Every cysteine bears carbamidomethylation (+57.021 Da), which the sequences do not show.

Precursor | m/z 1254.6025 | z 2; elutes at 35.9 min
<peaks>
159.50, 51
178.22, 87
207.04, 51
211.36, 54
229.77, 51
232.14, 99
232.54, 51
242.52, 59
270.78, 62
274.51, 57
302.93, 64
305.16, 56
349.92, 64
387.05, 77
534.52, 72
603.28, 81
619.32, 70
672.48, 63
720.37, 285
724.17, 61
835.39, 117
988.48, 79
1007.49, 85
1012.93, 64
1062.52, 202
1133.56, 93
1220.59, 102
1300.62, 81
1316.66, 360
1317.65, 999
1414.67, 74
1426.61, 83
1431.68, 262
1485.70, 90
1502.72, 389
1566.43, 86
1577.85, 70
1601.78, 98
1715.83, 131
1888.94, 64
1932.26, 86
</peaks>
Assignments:
232.14 → y2
603.28 → b6-H2O
619.32 → y6
720.37 → y7
835.39 → y8
988.48 → b10-H2O
1062.52 → y11
1133.56 → y12
1220.59 → y13
1300.62 → y14-NH3
1317.65 → y14
1414.67 → y15-NH3
1431.68 → y15
1485.70 → b16-H2O
1502.72 → y16
1601.78 → y17
1715.83 → y18
Call: DAIGTYTANVANPSAGGIN[Deamidated]TSSNVGR (probable, 90%)
Molecular formula: C103H166N32O41; Calculated mass: 2507.1888 Da; Mass error: +0.6 ppm; Matched intensity: 63%; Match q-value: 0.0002; From protein: Candidate beta-1,3-glucanase Glycoside hydrolase family 16 (Fjoh_4177, A5FC91); Species: Flavobacterium johnsoniae; Order taken from the database: D1-A8, G16-I18, S21-V24, G25-R26

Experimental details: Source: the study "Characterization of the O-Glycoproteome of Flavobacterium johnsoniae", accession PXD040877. The biological source of the sample is Flavobacterium johnsoniae UW101. Sample conditions: strain: UW101; extract: SDS-PAGE gel bands, trypsin digest. The peptides come from proteins digested with trypsin. The mass spectrometer used for acquisition was Orbitrap Fusion Lumos.